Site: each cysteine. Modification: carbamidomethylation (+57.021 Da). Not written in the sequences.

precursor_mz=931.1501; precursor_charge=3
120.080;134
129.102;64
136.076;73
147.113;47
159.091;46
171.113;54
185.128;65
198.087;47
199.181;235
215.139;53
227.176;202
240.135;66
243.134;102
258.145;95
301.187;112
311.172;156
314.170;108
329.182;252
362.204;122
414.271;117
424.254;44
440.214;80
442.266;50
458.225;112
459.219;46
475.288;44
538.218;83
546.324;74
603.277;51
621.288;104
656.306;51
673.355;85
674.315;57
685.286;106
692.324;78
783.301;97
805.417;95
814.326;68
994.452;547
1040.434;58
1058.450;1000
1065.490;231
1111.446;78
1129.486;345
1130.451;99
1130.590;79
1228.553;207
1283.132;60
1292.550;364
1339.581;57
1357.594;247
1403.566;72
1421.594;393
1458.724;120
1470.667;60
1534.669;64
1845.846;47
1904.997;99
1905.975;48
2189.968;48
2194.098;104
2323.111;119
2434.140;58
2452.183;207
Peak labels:
ion	m/z
y1+	147.113
y4+	362.204
y5+	475.288
y6+	546.324
y8+	805.417
y11+	1130.590
y14+	1458.724
y18+	1904.997
y21+	2194.098
y23+	2452.183
y24++	1283.132
b2+	227.176
y1-H2O+	129.102
a2+	199.181
int IAE	314.170
int PLDCVA	656.306
Top candidate: LIIEETGMPVHIAEQPLDCVAIGTGK
Chance of being right: 90%
Mods: only the fixed ones
Elemental formula: C122H203N31O39S2
Calculated mass: 2790.4296 Da
Share of listed intensity explained: 21%
Bonds covered: 11 of 25
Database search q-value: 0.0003
Order taken from the database: T6-M8, P9-I12, A13-Q15, P16-D18, C19-V20, G23-G25
Probable second peptide in the scan: IGSAIEYAPFEFM[+15.9949]DEK (2+, m/z 931.93): b2+ 171.113, b3+ 258.145, b4+ 329.182, b5+ 442.266, y4+ 538.218, y5+ 685.286, y6+ 814.326, y8+ 1058.450, y9+ 1129.486, y10+ 1292.550, y11+ 1421.594, y12+ 1534.669

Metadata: Protein digestion was performed with trypsin. The instrument was Orbitrap Exploris 480.